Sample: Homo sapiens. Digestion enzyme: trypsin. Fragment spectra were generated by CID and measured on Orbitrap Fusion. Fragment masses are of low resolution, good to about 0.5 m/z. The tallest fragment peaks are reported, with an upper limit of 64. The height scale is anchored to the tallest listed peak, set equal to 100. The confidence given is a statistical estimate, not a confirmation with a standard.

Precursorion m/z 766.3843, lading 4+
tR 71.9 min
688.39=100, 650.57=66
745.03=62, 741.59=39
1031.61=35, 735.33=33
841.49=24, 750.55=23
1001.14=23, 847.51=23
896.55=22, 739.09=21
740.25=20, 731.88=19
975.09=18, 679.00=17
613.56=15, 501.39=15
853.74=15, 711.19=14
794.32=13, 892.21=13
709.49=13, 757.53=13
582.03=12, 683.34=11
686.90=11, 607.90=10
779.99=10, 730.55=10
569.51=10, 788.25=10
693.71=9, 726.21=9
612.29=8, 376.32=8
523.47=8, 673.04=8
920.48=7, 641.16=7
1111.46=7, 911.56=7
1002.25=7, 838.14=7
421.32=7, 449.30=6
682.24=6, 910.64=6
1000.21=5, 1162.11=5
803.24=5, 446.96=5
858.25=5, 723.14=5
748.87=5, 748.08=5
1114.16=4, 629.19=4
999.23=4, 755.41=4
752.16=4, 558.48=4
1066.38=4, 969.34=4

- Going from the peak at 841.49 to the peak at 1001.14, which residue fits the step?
  gap=159.65; residue=cysteine (C) with carbamidomethylation; residue mass=160.03

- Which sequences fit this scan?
  (tmt)-RTPLQHEAPLWM(ox)DQLC(cam)TGC(cam)M(ox)K(tmt)
Probability: 99%

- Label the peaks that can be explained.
  376.32,y1
421.32,y5++
501.39,y6++
569.51,b12+++
582.03,b8++
607.90,b13+++
650.57,b14+++
683.34,y3
686.90,b10++
688.39,b15+++
741.59,b16+++
779.99,b11++
794.32,b18+++
841.49,y5
847.51,b19+++
896.55,b20+++
975.09,b14++
1001.14,y6
1002.25,y6 isotope
1031.61,b15++
1111.46,b16++
1162.11,b17++

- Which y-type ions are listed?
  y1, y3, y5 and y6.

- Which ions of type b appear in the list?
  b8, b10, b11, b12, b13, b14, b15, b16, b17, b18, b19 and b20.